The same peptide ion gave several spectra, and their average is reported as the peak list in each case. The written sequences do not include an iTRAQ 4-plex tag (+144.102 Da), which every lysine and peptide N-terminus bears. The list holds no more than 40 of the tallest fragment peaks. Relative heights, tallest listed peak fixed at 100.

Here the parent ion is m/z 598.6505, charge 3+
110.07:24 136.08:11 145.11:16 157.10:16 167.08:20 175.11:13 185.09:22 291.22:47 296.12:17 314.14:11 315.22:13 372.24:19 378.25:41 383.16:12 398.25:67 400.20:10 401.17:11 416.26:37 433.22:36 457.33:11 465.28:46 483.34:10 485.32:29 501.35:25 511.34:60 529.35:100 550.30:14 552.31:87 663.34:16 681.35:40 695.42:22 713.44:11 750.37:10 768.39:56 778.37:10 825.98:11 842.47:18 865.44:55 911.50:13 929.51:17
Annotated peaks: 291.22 (y1), 378.25 (y2), 465.28 (y3), 552.31 (y4), 681.35 (y5), 768.39 (y6), 865.44 (y7), 433.22 (y7++), 315.22 (b2), 416.26 (b3), 529.35 (b4), 713.44 (b6), 842.47 (b7), 929.51 (b8), 663.34 (y5-H2O), 750.37 (y6-H2O), 398.25 (b3-H2O), 511.34 (b4-H2O), 695.42 (b6-H2O), 911.50 (b8-H2O), 501.35 (a4), 157.10 (int PS-CO), 167.08 (int PS-H2O), 185.09 (int PS), 296.12 (int PSE-H2O), 314.14 (int PSE), 401.17 (int PSES), 145.11 (tag ion)
Best hit: GLTLPSESPSESSSK
Confidence: 0.99
Mods: only the fixed ones; Molecular formula: C70[13C]6H128N18[15N]2O29; Theoretical neutral mass: 1792.9298 Da; Intensity explained: 84%

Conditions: Organism: Plasmodium falciparum. Fragmented using HCD.